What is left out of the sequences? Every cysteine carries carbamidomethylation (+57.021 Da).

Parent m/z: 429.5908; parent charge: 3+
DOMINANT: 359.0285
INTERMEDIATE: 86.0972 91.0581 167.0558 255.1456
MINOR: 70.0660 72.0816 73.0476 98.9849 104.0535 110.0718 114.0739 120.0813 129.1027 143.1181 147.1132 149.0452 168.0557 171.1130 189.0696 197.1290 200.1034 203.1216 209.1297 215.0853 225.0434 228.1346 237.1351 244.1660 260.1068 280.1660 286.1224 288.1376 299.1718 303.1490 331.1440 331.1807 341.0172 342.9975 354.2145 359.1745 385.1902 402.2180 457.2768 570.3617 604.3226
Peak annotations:
70.0660: imm(P)
72.0816: imm(V)
86.0972: imm(L/I)
110.0718: imm(H)
114.0739: y2-NH3++
129.1027: y1-H2O+
147.1132: y1+
237.1351: b2+
244.1660: y2+
457.2768: y4+
570.3617: y5+
604.3226: b7+
Interpretation: HVPVGGGLLNVPK
Estimated probability: 90%
Chemical formula: C59H99N17O15
Mass error: -0.1 ppm
Backbone bonds with an ion: 6 of 12
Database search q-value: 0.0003
Taxon: Enterobacter cloacae
Precursor neutral mass: 1285.751 Da

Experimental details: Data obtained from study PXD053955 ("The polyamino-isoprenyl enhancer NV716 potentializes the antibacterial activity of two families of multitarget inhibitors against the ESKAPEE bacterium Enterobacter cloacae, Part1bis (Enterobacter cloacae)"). Origin (species): Enterobacter cloacae. Experimental condition: strain: ATCC 23355; material: cell lysate; extract: streptavidin enrichment of click-labelled proteins. The proteins underwent trypsin digestion. Data were collected on Q Exactive Plus. Charge deconvolution was applied to those fragments whose charge was readable.